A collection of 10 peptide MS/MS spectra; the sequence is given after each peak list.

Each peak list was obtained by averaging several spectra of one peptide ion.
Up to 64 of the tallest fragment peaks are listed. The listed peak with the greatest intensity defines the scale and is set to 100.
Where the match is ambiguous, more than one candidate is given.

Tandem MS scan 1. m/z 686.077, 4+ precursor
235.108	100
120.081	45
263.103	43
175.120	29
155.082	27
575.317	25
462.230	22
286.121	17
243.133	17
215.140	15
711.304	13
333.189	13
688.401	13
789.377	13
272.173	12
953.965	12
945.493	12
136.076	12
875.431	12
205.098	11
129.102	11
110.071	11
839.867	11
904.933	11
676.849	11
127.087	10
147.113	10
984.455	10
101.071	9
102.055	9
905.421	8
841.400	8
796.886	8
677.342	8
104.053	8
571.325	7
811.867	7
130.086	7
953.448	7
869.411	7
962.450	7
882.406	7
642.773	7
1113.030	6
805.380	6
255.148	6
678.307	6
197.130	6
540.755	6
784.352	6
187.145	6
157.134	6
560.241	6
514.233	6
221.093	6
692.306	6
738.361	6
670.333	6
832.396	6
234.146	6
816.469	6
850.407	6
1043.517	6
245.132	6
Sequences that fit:
1) DFLPGMLDATAGGVVQADEQLLESAR + a potassium ion in place of a proton (+37.956 Da) (site open) [0.90]
Marked peaks:
235.108,a(2)
120.081,Imm-F
263.103,b(2)
175.120,y(1)
155.082,int. PG
575.317,y(5)
462.230,y(4)
286.121,int. PGM
243.133,int. LE
215.140,int. LE-CO
333.189,y(3)
688.401,y(6)
945.493,y(8)
127.087,int. PG-CO
984.455,y(19)^2+
101.071,Imm-Q
102.055,Imm-E
104.053,Imm-M
816.469,y(7)
1043.517,y(9)-NH3
245.132,int. ML

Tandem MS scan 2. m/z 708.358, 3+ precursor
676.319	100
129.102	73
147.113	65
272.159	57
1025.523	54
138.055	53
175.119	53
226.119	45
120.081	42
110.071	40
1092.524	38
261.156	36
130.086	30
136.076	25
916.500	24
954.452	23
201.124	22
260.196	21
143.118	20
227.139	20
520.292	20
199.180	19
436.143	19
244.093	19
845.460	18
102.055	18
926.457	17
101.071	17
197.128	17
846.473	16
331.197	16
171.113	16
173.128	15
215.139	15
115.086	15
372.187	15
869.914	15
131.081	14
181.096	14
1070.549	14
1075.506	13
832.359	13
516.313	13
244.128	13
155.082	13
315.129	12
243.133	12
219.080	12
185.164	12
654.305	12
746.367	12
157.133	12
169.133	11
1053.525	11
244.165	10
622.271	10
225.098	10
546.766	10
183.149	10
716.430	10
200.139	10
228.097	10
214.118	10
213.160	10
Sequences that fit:
1) TGLLSSSAASGVPQVENLENK + a sodium ion in place of a proton (+21.982 Da) (site open) [0.90]
Marked peaks:
129.102,y(1)-H2O
147.113,y(1)
272.159,b(3)
1092.524,y(9)
261.156,y(2)
130.086,y(1)-NH3
102.055,Imm-E
926.457,y(18)^2+
101.071,Imm-Q
869.914,y(17)^2+
131.081,y(2)^2+
1075.506,y(9)-NH3
244.128,y(2)-NH3
244.165,a(3)
622.271,y(5)-NH3
546.766,y(9)^2+

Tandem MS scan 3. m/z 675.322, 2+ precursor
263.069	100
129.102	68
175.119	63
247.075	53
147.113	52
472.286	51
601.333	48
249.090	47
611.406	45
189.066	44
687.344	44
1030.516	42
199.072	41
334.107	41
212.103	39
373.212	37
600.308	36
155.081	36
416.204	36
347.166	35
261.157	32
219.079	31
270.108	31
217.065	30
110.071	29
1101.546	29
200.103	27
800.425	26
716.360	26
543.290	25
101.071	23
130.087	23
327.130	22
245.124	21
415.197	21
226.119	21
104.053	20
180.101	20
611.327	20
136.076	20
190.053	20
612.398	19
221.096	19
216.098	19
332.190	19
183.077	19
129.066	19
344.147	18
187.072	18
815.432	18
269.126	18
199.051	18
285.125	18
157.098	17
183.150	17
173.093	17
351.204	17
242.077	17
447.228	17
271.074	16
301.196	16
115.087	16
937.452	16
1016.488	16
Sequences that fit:
1) M[+15.9949]TAGGTVDEPISR [0.99]
Marked peaks:
175.119,y(1)
472.286,y(4)
601.333,y(5)
249.090,b(2)
1030.516,y(10)
1101.546,y(11)
716.360,y(6)
245.124,y(2)-NH3
104.053,Imm-M
221.096,a(2)
216.098,int. GGT
344.147,int. VDE
815.432,y(7)

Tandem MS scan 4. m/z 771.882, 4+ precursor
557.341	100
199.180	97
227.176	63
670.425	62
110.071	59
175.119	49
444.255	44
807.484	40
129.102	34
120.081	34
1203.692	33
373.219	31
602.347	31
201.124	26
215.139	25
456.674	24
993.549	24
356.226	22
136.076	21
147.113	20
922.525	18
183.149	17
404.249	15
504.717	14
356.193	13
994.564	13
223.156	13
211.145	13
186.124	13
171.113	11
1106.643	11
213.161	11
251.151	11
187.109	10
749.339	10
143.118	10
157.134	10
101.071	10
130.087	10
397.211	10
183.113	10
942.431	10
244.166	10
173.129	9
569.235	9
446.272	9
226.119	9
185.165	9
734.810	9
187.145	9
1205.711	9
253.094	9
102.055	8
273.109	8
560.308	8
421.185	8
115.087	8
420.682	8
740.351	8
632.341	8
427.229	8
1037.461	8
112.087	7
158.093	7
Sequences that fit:
1) ILEVSGC[+57.0215]DPQTTELDGKPLADHLLAPTR with a potassium ion in place of a proton (+37.956 Da); the site is not settled [0.90]
Marked peaks:
557.341,y(5)
199.180,a(2)
227.176,b(2)
670.425,y(6)
110.071,Imm-H
175.119,y(1)
444.255,y(4)
807.484,y(7)
1203.692,y(11)
373.219,y(3)
602.347,y(11)^2+
993.549,y(9)
183.149,int. PL-CO
404.249,y(7)^2+
356.193,y(3)-NH3
994.564,y(9) M+1
223.156,int. HL-CO
211.145,int. PL
186.124,int. GK
1106.643,y(10)
251.151,int. HL
187.109,int. VS
101.071,Imm-Q
397.211,int. PLAD
226.119,int. PQ
253.094,int. DH
102.055,Imm-E
427.229,y(4)-NH3
112.087,Imm-R-NH3
158.093,y(1)-NH3

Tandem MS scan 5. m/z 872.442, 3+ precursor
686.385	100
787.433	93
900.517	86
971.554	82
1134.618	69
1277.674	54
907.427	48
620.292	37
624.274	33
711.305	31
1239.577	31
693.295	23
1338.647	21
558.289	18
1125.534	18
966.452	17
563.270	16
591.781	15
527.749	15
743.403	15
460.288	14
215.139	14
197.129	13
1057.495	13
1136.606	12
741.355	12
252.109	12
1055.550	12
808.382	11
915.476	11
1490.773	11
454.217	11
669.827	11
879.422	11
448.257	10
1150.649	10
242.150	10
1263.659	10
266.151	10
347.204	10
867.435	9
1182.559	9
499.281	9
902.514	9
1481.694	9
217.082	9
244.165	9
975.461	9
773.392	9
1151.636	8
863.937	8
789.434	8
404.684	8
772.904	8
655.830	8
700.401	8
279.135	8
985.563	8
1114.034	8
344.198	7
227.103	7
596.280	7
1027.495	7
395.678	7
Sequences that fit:
1) NHDTGVSPVFAGGVE[+14.0157]YAITPEIATR [0.99]
Marked peaks:
686.385,y(6)
787.433,y(7)
900.517,y(8)
971.554,y(9)
1134.618,y(10)
1277.674,y(11)
907.427,b(9)
620.292,b(13)^2+
624.274,b(6)
711.305,b(7)
1239.577,b(13)
693.295,b(7)-H2O
1338.647,b(14)
1125.534,b(11)
563.270,b(11)^2+
591.781,b(12)^2+
527.749,b(10)^2+
460.288,y(4)
215.139,int. IT
197.129,int. PV
741.355,b(15)^2+
252.109,b(2)
454.217,b(9)^2+
669.827,b(14)^2+
879.422,a(9)
347.204,y(3)
1182.559,b(12)
1481.694,b(15)
217.082,int. DT
773.392,y(15)-NH3^2+ M+1
404.684,b(8)^2+
772.904,y(15)-NH3^2+
344.198,int. PVF
227.103,int. PE
596.280,a(6)
395.678,b(8)-H2O^2+

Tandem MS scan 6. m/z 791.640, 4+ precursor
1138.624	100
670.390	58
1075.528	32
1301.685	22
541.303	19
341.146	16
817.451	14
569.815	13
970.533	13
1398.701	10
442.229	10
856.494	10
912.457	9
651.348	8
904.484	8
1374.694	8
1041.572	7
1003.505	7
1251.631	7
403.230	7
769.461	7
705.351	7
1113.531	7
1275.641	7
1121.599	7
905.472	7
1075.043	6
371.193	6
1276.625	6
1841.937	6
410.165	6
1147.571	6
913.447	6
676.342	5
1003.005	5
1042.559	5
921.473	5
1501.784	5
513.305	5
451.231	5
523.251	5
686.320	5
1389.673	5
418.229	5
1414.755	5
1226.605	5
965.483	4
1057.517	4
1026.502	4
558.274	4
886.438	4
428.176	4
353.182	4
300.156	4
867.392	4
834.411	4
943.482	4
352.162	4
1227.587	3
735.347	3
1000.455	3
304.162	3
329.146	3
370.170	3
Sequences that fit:
1) QVAADANLAASM[+15.9949]YPDQSLYPANSVPAVVER [0.90]
Marked peaks:
1138.624,y(11)
670.390,y(6)
1301.685,y(12)
341.146,int. PDQ
569.815,y(11)^2+
970.533,y(9)
856.494,y(8)
651.348,y(12)^2+
1041.572,y(10)
1003.505,y(18)^2+ M+1
403.230,y(3)
769.461,y(7)
1121.599,y(11)-NH3
1841.937,y(17)
1003.005,y(18)^2+
1042.559,y(10) M+1
921.473,y(17)^2+
428.176,int. PDQS
353.182,b(4)-NH3
304.162,y(2)
329.146,int. AADA
370.170,int. PANS

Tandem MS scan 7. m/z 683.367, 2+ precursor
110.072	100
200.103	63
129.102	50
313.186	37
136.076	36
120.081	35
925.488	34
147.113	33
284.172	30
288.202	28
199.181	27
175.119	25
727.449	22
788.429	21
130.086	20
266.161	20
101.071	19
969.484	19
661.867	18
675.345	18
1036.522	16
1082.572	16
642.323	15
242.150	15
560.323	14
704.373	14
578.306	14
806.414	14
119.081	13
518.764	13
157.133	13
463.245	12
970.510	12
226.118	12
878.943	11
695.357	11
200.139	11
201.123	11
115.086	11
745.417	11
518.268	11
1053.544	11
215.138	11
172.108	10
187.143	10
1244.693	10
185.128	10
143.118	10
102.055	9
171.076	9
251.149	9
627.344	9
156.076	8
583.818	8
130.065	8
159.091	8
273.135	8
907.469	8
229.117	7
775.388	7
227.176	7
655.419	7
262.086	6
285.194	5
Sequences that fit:
1) [+43.0058]-GVIQHLDYLHK [0.99]
Marked peaks:
110.072,Imm-H
200.103,b(2)
129.102,y(1)-H2O
313.186,b(3)
136.076,Imm-Y
925.488,y(7)
147.113,y(1)
284.172,y(2)
788.429,y(6)
130.086,y(1)-NH3
266.161,y(2)-H2O
101.071,Imm-Q
969.484,b(8)
675.345,y(5)
1036.522,y(8)-NH3
1082.572,b(9)
242.150,int. IQ
560.323,y(4)
578.306,b(5)
806.414,b(7)
518.764,y(8)-NH3^2+
463.245,y(7)^2+
201.123,int. LD-CO
518.268,y(8)-H2O^2+
1053.544,y(8)
172.108,a(2)
251.149,int. HL
583.818,y(9)^2+
907.469,y(7)-H2O
229.117,int. LD
285.194,a(3)

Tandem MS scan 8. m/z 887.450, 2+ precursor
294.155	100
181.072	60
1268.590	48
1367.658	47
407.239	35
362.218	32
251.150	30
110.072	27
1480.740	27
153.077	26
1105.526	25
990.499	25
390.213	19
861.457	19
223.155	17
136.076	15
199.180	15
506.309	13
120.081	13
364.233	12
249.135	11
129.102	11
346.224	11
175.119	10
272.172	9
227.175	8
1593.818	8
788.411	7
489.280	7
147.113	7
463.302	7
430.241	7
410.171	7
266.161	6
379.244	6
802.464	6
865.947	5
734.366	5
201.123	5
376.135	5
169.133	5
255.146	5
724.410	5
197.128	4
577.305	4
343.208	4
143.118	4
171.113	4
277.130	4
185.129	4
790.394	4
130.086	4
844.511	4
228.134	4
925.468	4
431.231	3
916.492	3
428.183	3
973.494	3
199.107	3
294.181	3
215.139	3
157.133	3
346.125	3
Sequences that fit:
1) [+43.0058]-HLIVYDEGNLFSAPR [0.99]
Marked peaks:
294.155,b(2)
181.072,b(1)
1268.590,y(11)
1367.658,y(12)
407.239,b(3)
110.072,Imm-H
1480.740,y(13)
153.077,a(1)
1105.526,y(10)
990.499,y(9)
861.457,y(8)
136.076,Imm-Y
199.180,int. LI-CO
506.309,b(4)
120.081,Imm-F
175.119,y(1)
272.172,y(2)
227.175,int. LI
1593.818,y(14)
788.411,y(14)-H2O^2+
430.241,y(4)
266.161,a(2)
379.244,a(3)
255.146,y(2)-NH3
577.305,y(5)
343.208,y(3)
228.134,int. NL
431.231,y(8)^2+

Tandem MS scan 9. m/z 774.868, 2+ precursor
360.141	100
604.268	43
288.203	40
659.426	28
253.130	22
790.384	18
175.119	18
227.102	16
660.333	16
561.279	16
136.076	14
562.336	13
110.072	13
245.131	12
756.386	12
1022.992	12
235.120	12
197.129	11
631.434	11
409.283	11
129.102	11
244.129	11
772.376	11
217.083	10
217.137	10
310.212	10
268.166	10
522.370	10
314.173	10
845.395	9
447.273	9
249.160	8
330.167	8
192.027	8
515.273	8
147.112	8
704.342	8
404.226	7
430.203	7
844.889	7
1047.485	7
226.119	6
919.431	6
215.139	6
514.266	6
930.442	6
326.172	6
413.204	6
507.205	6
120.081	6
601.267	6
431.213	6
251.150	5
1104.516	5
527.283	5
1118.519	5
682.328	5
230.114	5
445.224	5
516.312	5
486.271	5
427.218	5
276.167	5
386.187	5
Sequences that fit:
1) TDLTAQEPAW[+31.9898]QTR [0.99]
Marked peaks:
790.384,y(6)
175.119,y(1)
772.376,y(6)-H2O
217.083,b(2)
330.167,b(3)
404.226,y(3)
1047.485,y(8)
919.431,y(7)
413.204,b(4)-H2O
431.213,b(4)
1118.519,y(9)
276.167,y(2)

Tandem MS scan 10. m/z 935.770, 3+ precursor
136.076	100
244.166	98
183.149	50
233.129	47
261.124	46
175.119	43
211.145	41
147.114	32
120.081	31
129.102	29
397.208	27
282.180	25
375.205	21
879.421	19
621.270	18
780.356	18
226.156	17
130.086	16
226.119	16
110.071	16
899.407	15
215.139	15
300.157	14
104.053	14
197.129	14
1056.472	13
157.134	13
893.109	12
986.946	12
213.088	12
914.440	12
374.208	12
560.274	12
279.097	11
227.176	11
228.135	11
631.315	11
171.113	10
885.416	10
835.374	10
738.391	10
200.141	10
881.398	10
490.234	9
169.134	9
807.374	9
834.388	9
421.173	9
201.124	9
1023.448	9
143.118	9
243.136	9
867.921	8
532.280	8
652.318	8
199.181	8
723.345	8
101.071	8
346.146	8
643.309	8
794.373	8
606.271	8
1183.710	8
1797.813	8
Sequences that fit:
1) YPLADYALTPDMAIVDANLVMDMPK with a potassium ion in place of a proton (+37.956 Da) (unlocalised) [0.90]
Marked peaks:
136.076,Imm-Y
244.166,y(2)
183.149,int. PL-CO
233.129,a(2)
261.124,b(2)
211.145,int. PL
147.114,y(1)
129.102,y(1)-H2O
397.208,int. PLAD
282.180,int. PLA
375.205,y(3)
621.270,y(5)
226.156,y(2)-H2O
130.086,y(1)-NH3
899.407,y(16)^2+
215.139,int. LT
300.157,int. LAD
104.053,Imm-M
197.129,int. LT-H2O
374.208,b(3)
560.274,b(5)
279.097,int. DY
228.135,int. NL
631.315,int. PLADYA
200.141,int. NL-CO
490.234,y(4)
421.173,int. ADYA
532.280,a(5)
723.345,b(6)
346.146,int. VMD
794.373,b(7)
1797.813,y(16)

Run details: Sample organism: Escherichia coli. The fragmentation method was HCD.